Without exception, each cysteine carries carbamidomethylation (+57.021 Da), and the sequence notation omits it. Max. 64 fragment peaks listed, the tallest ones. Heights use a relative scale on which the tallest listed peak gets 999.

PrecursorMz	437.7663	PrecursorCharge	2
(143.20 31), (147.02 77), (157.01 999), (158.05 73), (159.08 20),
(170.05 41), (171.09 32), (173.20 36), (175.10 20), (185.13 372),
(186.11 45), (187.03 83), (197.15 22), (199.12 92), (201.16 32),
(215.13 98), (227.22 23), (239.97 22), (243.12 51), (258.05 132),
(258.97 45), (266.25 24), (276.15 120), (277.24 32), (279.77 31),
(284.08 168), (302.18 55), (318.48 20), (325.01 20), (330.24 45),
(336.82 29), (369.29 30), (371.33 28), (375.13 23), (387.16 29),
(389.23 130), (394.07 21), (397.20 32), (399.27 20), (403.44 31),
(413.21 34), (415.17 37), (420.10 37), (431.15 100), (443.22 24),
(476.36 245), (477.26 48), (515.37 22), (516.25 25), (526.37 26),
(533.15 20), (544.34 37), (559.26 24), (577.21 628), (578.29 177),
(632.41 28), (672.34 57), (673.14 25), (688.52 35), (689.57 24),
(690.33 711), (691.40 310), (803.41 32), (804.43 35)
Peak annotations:
147.02 y1 +K
276.15 y2 +E
389.23 y3 +L
476.36 y4 +S
577.21 y5 +T
690.33 y6 +I
803.41 y7 +L
185.13 b2 +AL
399.27 b4 +IT
258.05 y2-H2O
559.26 y5-H2O
672.34 y6-H2O
157.01 a2
477.26 y4 M+1
578.29 y5 M+1
691.40 y6 M+1
Candidates:
- ALITSLEK (confidence 99%)
Mods: none
Calculated monoisotopic mass: 873.5171 Da
Mass error: +1.0 ppm
Cleavages seen: 7 of 7
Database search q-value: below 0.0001
Protein: Carbamate kinase (arcC, D6GSH7)
Protein positions: 288-295
Organism: Filifactor alocis

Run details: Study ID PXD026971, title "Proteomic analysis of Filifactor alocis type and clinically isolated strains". Sample species: Filifactor alocis. Sample conditions: material: cells; medium: fastidious anaerobe agar; time: 3 days; extract: tryptic digest (PreOmics iST). Proteins were proteolysed with trypsin. Which instrument and fragmentation? Orbitrap Fusion and HCD. Fragment tolerance: 0.5 m/z.